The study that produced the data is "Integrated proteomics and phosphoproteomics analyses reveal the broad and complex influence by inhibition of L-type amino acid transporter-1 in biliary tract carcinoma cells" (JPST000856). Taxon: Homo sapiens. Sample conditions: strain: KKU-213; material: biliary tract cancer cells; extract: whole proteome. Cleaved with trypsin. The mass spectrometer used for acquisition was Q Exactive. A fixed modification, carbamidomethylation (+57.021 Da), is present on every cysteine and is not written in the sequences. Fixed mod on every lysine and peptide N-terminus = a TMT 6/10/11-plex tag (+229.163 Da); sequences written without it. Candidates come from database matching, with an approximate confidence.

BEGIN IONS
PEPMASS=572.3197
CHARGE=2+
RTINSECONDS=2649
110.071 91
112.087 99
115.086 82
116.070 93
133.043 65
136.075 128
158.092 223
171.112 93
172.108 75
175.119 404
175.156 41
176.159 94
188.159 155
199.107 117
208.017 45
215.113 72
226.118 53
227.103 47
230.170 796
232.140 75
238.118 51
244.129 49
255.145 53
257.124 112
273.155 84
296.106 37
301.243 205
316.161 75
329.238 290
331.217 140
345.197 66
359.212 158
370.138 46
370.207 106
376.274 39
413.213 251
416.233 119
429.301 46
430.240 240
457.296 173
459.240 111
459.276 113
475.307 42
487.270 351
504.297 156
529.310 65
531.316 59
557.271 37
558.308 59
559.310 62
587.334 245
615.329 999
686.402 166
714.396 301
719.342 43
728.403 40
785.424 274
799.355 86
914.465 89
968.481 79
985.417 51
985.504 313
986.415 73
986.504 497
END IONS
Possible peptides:
1) EGAQVPTGR - 0.99
Formula: C45[13C]4H83N14[15N]O16 | Precursor error: +0.1 ppm | Intensity explained: 58% | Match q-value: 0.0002 | Protein match: Mediator of DNA damage checkpoint protein 1 (MDC1, Q14676) | Protein positions: 664-672 | Neutral mass: 1142.625 Da
Ions assigned:
- y(1), 175.119
- y(2), 232.140
- y(4), 430.240
- y(5), 529.310
- y(7), 728.403
- y(8), 785.424
- b(1), 359.212
- b(2), 416.233
- b(3), 487.270
- b(4), 615.329
- b(5), 714.396
- y(1)-NH3, 158.092
- y(2)-NH3, 215.113
- y(3)-NH3, 316.161
- y(4)-NH3, 413.213
- a(1), 331.217
- a(3), 459.276
- a(4), 587.334
- a(5), 686.402
- internal-PT-CO, 171.112
- internal-PT, 199.107
- internal-GAQ, 257.124
- immonium R-NH3, 112.087
- whole tag, 230.170